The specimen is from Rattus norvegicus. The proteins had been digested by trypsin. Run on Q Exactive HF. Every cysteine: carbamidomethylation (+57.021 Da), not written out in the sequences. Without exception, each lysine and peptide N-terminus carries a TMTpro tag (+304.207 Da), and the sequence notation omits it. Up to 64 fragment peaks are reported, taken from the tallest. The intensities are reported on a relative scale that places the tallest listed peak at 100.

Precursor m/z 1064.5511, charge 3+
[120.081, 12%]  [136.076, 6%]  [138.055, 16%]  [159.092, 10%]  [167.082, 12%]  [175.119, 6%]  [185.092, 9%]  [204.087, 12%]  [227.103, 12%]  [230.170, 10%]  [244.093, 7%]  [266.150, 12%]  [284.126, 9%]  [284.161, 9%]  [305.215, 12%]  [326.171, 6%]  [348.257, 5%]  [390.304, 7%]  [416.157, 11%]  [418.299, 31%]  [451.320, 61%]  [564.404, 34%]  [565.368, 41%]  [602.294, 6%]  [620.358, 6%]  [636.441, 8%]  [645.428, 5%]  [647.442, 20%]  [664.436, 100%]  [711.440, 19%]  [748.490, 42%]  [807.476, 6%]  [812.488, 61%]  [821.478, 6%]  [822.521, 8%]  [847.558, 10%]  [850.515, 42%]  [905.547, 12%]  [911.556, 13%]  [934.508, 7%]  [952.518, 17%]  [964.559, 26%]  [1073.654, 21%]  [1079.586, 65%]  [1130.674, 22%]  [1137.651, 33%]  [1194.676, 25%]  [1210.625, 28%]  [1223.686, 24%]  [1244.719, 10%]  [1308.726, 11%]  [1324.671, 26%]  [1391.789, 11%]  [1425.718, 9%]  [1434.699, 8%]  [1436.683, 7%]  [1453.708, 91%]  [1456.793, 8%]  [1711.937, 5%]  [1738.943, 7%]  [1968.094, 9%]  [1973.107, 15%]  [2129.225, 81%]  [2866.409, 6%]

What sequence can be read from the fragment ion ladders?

With a charge of 3+, the precursor at m/z 1064.5511 amounts to 3190.631 Da as a neutral molecule.

y series from the C-terminal end, starting value H2O + H+ (19.018):
y1 451.320: +432.302 = K(+304.21)
y2 564.404: +113.084 = L/I
y3 711.440: +147.036 = M(+15.99)
y4 812.488: +101.048 = T
y5 911.556: +99.068 = V
y7 1137.651: +226.095 = possibly E + P
y8 1194.676: +57.025 = G
y9 1308.726: +114.050 = N
y 1738.943: +430.217 = residues not identified by this step
Between the last y ion and the whole peptide (MH+): 1452.70 = residues not identified by this step

b ions read from the N-terminal end; the starting point is a proton (1.007):
b1 418.299: +417.292 = L/I with the terminal +304.21
b2 565.368: +147.069 = F
b3 664.436: +99.068 = V
b4 850.515: +186.079 = W
b5 964.559: +114.044 = N
b6 1079.586: +115.027 = D
b7 1210.625: +131.039 = M
b8 1324.671: +114.046 = N
b9 1453.708: +129.037 = E

Result: LFVWNDMNE[430.217]NG[226.095]VTM(ox)LK, incomplete where a mass is shown. Read L as L or I.

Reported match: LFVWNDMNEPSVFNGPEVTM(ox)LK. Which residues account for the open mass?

- PSVF: calculated 430.222, observed 430.217
- PE: calculated 226.095, observed 226.095
Calculated mass 3190.633 Da; observed 3190.631 Da.

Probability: 99%
Ions assigned: 120.081 (immonium F); 159.092 (immonium W); 167.082 (PS-H2O internal); 185.092 (PS internal); 227.103 (EP internal); 244.093 (NE internal); 266.150 (PSV-H2O internal); 284.126 (GPE internal); 284.161 (PSV internal); 305.215 (intact tag); 326.171 (PEV internal); 390.304 (a1); 416.157 (WND internal); 418.299 (b1); 451.320 (y1); 564.404 (y2); 565.368 (b2); 602.294 (PSVFNG internal); 636.441 (a3); 647.442 (y3-CH4SO); 664.436 (b3); 711.440 (y3); 748.490 (y4-CH4SO); 812.488 (y4); 822.521 (a4); 847.558 (y5-CH4SO); 850.515 (b4); 911.556 (y5); 964.559 (b5); 1073.654 (y7-CH4SO); 1079.586 (b6); 1130.674 (y8-CH4SO); 1137.651 (y7); 1194.676 (y8); 1210.625 (b7); 1244.719 (y9-CH4SO); 1308.726 (y9); 1324.671 (b8); 1391.789 (y10-CH4SO); 1425.718 (a9); 1436.683 (b9-NH3); 1453.708 (b9); 1738.943 (y13)